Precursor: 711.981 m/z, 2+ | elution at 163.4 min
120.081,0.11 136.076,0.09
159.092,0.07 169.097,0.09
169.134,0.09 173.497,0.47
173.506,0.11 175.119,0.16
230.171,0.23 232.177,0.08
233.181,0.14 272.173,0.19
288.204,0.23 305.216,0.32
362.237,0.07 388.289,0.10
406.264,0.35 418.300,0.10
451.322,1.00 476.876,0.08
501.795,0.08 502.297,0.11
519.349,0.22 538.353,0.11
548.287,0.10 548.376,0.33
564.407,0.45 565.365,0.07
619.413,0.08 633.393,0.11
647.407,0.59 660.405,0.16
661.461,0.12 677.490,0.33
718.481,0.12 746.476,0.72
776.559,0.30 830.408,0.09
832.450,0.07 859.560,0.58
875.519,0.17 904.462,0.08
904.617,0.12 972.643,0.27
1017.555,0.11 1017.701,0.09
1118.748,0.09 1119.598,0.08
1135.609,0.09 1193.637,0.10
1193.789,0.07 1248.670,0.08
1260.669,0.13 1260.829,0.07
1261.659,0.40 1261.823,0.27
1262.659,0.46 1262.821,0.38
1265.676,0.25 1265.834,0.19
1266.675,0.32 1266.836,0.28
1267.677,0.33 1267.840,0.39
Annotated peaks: 451.322 y1, 564.407 y2, 677.490 y3, 776.559 y4, 904.617 y5, 1017.701 y6, 406.264 b1, 519.349 b2, 647.407 b3, 746.476 b4, 859.560 b5, 972.643 b6, 619.413 a3, 718.481 a4, 305.216 cleaved tag
Best candidate: [+304.2071]-TLQVLIK[+304.2071] (prob. 95%)
Backbone bonds with an ion: 6 of 6 | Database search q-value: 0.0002 | Order taken from the database: none

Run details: This one is from Mus musculus. The peptides come from proteins digested with trypsin. Instrument: Orbitrap Fusion (fragmentation by HCD).